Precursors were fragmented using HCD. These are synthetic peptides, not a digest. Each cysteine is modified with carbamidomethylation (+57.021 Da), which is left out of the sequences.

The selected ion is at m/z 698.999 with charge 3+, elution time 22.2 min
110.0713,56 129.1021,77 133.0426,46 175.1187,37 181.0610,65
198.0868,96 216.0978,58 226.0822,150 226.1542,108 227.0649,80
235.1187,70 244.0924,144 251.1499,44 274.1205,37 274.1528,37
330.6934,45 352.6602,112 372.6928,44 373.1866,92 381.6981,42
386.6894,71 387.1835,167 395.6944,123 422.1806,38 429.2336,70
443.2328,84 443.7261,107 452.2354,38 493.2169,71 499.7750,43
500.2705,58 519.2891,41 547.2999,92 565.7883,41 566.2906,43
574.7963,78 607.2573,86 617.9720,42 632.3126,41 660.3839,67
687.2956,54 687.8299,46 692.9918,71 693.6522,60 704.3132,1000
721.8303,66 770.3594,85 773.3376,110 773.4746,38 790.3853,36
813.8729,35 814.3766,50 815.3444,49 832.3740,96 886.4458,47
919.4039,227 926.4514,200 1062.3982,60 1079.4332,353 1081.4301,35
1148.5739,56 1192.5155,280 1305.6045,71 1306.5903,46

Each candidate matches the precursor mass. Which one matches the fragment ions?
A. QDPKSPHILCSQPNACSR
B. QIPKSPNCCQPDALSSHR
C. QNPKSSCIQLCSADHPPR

Answer: A, QDPKSPHILCSQPNACSR.

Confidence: almost certain, 99%
Labelled peaks:
- 110.0713: immonium H
- 133.0426: immonium C(cam)
- 175.1187: y1
- 216.0978: a2
- 226.0822: b2-H2O
- 226.1542: int PK
- 227.0649: b2-NH3
- 235.1187: int PH
- 244.0924: b2
- 251.1499: int HI
- 274.1205: int LC
- 352.6602: y6²⁺
- 386.6894: b7-H2O²⁺
- 387.1835: b7-NH3²⁺
- 395.6944: b7²⁺
- 422.1806: y3
- 443.2328: b8-H2O²⁺
- 443.7261: b8-NH3²⁺
- 452.2354: b8²⁺
- 493.2169: y4
- 499.7750: b9-H2O²⁺
- 500.2705: b9-NH3²⁺
- 547.2999: int PKSPH
- 607.2573: y5
- 617.9720: y16³⁺
- 632.3126: b11²⁺
- 660.3839: int PKSPHI
- 687.8299: b12-NH3²⁺
- 692.9918: precursor-H2O³⁺
- 704.3132: y6
- 721.8303: y12²⁺
- 770.3594: y13²⁺
- 790.3853: b7
- 813.8729: y14²⁺
- 814.3766: y14²⁺ isotope
- 815.3444: y7-NH3
- 832.3740: y7
- 886.4458: b8-NH3
- 919.4039: y8
- 926.4514: y16²⁺
- 1062.3982: y9-NH3
- 1079.4332: y9
- 1192.5155: y10
- 1305.6045: y11